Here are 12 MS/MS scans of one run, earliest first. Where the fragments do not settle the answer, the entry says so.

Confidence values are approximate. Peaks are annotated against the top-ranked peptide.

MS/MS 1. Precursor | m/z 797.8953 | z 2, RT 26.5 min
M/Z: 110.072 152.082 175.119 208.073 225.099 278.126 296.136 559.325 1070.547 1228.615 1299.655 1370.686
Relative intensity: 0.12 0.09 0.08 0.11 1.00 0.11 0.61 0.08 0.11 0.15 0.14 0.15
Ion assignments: 175.119 (y1+), 559.325 (y5+), 1070.547 (y10+), 1228.615 (y12+), 1299.655 (y13+), 1370.686 (y14+), 225.099 (b2+), 296.136 (b3+), 278.126 (b3-H2O+), 110.072 (immonium H)
Best hit: SHAAGTGPEVEGEVVR, probability 0.90
Bond coverage: 6 of 15

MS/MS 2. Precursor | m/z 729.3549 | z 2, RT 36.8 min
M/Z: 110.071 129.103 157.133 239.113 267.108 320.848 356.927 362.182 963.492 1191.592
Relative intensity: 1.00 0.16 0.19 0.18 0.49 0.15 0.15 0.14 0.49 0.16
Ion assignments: 963.492 (y8+), 1191.592 (y10+), 267.108 (b2+), 362.182 (b3-H2O+), 239.113 (a2+), 110.071 (immonium H)
Best hit: HELDPVTQAEYR, probability 0.60; something unlisted, probability 0.40

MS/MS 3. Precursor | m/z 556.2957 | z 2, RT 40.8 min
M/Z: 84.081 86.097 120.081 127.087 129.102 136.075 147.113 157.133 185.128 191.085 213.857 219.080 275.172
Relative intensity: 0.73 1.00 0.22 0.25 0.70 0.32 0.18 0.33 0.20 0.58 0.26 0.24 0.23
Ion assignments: 147.113 (y1+), 275.172 (y3+), 219.080 (b2+), 129.102 (y1-H2O+), 191.085 (a2+), 157.133 (int LA-CO), 185.128 (int LA), 84.081 (immonium K-NH3), 86.097 (immonium L/I), 136.075 (immonium Y)
Best hit: M[Oxidation]AYLATVAGAK, probability 0.90
Bond coverage: 3 of 10

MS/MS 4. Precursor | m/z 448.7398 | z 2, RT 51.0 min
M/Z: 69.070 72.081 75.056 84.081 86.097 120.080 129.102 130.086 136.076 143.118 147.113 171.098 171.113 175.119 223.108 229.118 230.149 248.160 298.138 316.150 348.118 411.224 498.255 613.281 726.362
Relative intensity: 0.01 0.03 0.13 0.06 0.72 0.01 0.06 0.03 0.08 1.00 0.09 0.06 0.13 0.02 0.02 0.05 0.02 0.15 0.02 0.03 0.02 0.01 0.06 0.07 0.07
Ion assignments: 147.113 (y1+), 248.160 (y2+), 411.224 (y3+), 498.255 (y4+), 613.281 (y5+), 726.362 (y6+), 171.113 (b2+), 129.102 (y1-H2O+), 130.086 (y1-NH3+), 230.149 (y2-H2O+), 298.138 (y5-H2O++), 143.118 (a2+), 229.118 (int LD), 316.150 (int LDS), 84.081 (immonium K-NH3), 86.097 (immonium L/I), 136.076 (immonium Y)
Best hit: GILDSYTK, probability 0.99
Bond coverage: 6 of 7

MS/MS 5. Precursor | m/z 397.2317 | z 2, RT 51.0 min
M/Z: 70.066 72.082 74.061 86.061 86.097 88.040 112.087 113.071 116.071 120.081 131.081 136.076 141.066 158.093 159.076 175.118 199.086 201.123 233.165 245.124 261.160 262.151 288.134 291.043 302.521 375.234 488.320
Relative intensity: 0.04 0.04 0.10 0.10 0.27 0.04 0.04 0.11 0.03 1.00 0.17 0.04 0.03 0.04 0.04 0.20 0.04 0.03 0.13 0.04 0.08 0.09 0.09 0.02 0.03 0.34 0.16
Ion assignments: 175.118 (y1+), 262.151 (y2+), 375.234 (y3+), 488.320 (y4+), 159.076 (b2+), 158.093 (y1-NH3+), 245.124 (y2-NH3+), 141.066 (b2-H2O+), 288.134 (b3-H2O+), 131.081 (a2+), 201.123 (int LS), 233.165 (int FL-CO), 261.160 (int FL), 74.061 (immonium T), 86.097 (immonium L/I), 112.087 (immonium R-NH3), 120.081 (immonium F)
Best hit: GTFLLSR, probability 0.99
Bond coverage: 5 of 6

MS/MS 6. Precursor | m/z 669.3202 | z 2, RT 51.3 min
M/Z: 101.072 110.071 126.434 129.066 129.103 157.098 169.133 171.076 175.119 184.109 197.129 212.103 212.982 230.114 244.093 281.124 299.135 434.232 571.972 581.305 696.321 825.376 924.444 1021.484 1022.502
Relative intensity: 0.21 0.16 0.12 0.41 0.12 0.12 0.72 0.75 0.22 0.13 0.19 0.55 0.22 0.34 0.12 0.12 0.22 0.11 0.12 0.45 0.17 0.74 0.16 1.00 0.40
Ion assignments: 175.119 (y1+), 434.232 (y4+), 581.305 (y5+), 696.321 (y6+), 825.376 (y7+), 924.444 (y8+), 1021.484 (y9+), 129.066 (b2+), 230.114 (b3+), 212.103 (b3-H2O+), 299.135 (b4-H2O+), 101.072 (a2+), 169.133 (int PV-CO), 197.129 (int PV)
Best hit: GATSPVEDFTTGR, probability 0.99
Bond coverage: 9 of 12

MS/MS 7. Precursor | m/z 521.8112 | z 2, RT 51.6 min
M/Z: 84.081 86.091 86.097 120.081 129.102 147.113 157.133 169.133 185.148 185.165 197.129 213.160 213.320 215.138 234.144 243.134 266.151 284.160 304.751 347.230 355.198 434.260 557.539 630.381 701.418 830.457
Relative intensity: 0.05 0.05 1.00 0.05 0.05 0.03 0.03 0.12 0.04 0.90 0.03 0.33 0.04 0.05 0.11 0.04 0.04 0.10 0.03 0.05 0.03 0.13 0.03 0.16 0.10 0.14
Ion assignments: 147.113 (y1+), 234.144 (y2+), 347.230 (y3+), 434.260 (y4+), 630.381 (y6+), 701.418 (y7+), 830.457 (y8+), 213.160 (b2+), 129.102 (y1-H2O+), 185.165 (a2+), 169.133 (int PV-CO), 197.129 (int PV), 215.138 (int LE-CO), 243.134 (int LE), 266.151 (int PVS-H2O), 284.160 (int PVS), 355.198 (int APVS), 84.081 (immonium K-NH3), 86.097 (immonium L/I)
Best hit: VLEAPVSLSK, probability 0.99
Bond coverage: 7 of 9

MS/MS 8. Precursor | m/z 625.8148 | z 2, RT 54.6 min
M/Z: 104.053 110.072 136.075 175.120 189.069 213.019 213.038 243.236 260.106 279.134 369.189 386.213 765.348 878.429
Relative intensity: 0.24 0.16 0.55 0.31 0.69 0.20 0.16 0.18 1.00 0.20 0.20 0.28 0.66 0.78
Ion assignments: 175.120 (y1+), 386.213 (y3+), 765.348 (y6+), 878.429 (y7+), 189.069 (b2+), 260.106 (b3+), 369.189 (y3-NH3+), 104.053 (immonium M), 136.075 (immonium Y)
Best hit: MGAIISYEPNR, probability 0.99
Bond coverage: 6 of 10

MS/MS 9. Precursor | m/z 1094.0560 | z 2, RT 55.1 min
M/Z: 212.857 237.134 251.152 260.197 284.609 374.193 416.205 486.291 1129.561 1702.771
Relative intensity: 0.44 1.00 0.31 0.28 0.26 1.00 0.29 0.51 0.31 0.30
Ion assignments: 260.197 (y2+), 486.291 (y4+), 237.134 (b2+), 374.193 (b3+), 251.152 (int HL)
Best hit: VHHLELDVDGDRTDVPELK, probability 0.60; something unlisted, probability 0.40

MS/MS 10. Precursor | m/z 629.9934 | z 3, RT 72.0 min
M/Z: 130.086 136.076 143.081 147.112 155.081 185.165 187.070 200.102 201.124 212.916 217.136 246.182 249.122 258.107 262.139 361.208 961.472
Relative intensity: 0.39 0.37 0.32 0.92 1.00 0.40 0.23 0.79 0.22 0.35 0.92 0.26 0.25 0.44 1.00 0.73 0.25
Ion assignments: 147.112 (y1+), 262.139 (y2+), 361.208 (y3+), 961.472 (y9+), 200.102 (b3+), 130.086 (y1-NH3+), 143.081 (int AA), 187.070 (int AD), 258.107 (int AAD)
Best hit: GAAADAVGSVKEVASDVVDK, probability 0.90
Bond coverage: 5 of 19

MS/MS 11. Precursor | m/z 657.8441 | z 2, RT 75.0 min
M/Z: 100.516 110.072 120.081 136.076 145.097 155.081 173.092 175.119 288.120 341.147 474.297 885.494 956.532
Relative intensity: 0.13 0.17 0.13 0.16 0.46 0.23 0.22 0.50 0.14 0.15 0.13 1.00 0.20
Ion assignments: 175.119 (y1+), 885.494 (y7+), 956.532 (y8+), 173.092 (b2+), 155.081 (b2-H2O+), 341.147 (b4-H2O+), 145.097 (a2+), 288.120 (int TAD)
Best hit: ATADAPWQSVLR, probability 0.90
Bond coverage: 4 of 11

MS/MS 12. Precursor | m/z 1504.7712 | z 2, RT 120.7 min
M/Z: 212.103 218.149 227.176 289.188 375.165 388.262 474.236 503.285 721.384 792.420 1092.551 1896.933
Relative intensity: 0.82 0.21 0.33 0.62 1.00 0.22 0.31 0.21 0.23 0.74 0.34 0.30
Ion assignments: 218.149 (y2+), 289.188 (y3+), 388.262 (y4+), 503.285 (y5+), 721.384 (y7+), 792.420 (y8+), 1092.551 (y11+), 227.176 (b2+), 212.103 (int PN), 375.165 (int PNY), 474.236 (int PNYV)
Best hit: ILLDPNYVNAGFGDVQSINSVAFADVAAK, probability 0.90
Bond coverage: 8 of 28

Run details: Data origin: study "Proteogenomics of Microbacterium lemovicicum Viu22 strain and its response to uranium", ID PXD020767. Species sampled: Microbacterium sp. LEw-1055. Proteins separated by SDS-PAGE, bands sliced and digested with trypsin; peptides analysed by nanoLC-MS/MS on a Q Exactive HF with a 180-min gradient. Conditions of this sample: strain: Viu22. Cleavage enzyme: trypsin. Spectrometer: Q Exactive HF.